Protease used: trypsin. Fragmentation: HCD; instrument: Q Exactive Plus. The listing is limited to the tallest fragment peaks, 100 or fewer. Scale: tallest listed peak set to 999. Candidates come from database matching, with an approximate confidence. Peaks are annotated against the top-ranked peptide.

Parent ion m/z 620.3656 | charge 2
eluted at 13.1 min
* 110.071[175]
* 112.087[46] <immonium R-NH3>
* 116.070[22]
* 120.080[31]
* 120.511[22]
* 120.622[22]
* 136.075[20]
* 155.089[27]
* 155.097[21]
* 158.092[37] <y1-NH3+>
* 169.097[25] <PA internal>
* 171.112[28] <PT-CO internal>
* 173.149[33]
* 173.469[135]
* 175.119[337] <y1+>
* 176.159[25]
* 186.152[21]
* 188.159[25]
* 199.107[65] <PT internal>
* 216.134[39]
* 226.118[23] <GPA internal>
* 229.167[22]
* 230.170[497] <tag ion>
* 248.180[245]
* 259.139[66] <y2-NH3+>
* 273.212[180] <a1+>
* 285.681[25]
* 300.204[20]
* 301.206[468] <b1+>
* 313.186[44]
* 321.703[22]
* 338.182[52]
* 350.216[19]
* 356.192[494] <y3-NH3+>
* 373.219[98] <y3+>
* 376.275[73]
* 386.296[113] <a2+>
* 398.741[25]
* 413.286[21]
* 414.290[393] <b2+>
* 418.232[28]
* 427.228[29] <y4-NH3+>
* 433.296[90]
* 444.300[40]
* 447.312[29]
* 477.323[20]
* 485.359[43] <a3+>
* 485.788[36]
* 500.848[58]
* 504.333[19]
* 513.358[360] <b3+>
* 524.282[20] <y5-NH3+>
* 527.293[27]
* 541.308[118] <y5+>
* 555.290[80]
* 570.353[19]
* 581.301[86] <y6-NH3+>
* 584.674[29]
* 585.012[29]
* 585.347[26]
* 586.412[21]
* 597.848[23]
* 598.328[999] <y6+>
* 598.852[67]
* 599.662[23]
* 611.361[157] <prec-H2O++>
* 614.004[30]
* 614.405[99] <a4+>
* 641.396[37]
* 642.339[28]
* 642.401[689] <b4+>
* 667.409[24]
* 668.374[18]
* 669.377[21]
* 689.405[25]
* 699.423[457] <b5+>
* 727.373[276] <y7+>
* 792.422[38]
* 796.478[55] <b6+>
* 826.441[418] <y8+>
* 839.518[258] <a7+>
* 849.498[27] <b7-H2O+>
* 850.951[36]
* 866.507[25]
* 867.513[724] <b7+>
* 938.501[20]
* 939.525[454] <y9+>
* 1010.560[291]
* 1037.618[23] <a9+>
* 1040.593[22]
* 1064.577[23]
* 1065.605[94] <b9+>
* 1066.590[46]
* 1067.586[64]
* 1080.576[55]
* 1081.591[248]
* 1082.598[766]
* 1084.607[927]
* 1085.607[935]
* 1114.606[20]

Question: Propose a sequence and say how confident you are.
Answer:
  [TMT6plex]-AIVEGPAPTR | 99%

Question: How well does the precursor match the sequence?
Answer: Error -1.6 ppm vs. calculated m/z 620.3666.

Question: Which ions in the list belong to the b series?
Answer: b1, b2, b3, b4, b5, b6, b7 and b9.

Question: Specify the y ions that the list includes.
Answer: y1, y3, y5, y6, y7, y8 and y9.

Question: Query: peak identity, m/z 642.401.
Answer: It is b4+ at m/z 642.401: the first 4 residues (AIVE), charge 1+.